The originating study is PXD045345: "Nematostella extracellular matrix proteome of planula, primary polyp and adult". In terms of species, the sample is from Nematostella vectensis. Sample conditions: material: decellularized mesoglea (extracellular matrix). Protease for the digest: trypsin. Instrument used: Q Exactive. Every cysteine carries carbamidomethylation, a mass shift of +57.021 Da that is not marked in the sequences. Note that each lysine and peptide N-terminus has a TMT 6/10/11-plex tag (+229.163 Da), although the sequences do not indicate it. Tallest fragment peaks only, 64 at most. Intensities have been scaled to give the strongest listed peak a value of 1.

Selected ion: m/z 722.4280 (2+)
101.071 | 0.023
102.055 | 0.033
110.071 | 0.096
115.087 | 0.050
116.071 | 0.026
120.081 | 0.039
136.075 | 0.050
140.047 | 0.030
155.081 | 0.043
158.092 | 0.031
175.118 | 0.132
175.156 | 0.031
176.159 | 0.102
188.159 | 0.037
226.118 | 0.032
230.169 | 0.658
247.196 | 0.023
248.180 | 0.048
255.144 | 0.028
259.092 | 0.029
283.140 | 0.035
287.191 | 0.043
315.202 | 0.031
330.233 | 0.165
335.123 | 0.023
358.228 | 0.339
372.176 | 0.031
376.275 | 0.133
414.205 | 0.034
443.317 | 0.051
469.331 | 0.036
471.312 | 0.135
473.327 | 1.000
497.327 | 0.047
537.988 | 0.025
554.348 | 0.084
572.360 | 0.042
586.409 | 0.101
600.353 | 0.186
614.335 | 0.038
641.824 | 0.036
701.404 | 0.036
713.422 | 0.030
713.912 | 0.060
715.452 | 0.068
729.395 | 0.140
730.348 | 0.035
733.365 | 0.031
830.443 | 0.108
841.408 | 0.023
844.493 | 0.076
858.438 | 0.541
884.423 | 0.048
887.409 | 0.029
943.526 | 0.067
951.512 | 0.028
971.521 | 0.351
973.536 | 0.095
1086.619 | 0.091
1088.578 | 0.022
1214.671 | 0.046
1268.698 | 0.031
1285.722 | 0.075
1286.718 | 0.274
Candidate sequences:
1. QLEEEIPK (firm, 99%)
Modified residues: only the fixed ones
Molecular formula: C59[13C]8H112N12[15N]2O20
Calculated mass: 1442.8386 Da
Error: +1.9 ppm
Bonds covered: 7 of 7
Protein match: FHA domain-containing protein (NEMVEDRAFT_v1g99527, A7S006)
Position in protein: 274-281
Protein's organism: Nematostella vectensis
Observed mass: 1442.841 Da
Residues whose order the peaks leave open: none
Annotation: 101.071 is imm Q | 102.055 is imm E | 230.169 is whole tag | 259.092 is internal-EE | 330.233 is a1 | 358.228 is b1 | 372.176 is internal-LEE | 376.275 is y1 | 443.317 is a2 | 471.312 is b2 | 473.327 is y2 | 572.360 is a3 | 586.409 is y3 | 600.353 is b3 | 701.404 is a4 | 713.422 is precursor-H2O^2 | 713.912 is precursor-NH3^2 | 715.452 is y4 | 729.395 is b4 | 830.443 is a5 | 841.408 is b5-NH3 | 844.493 is y5 | 858.438 is b5 | 943.526 is a6 | 971.521 is b6 | 973.536 is y6 | 1086.619 is y7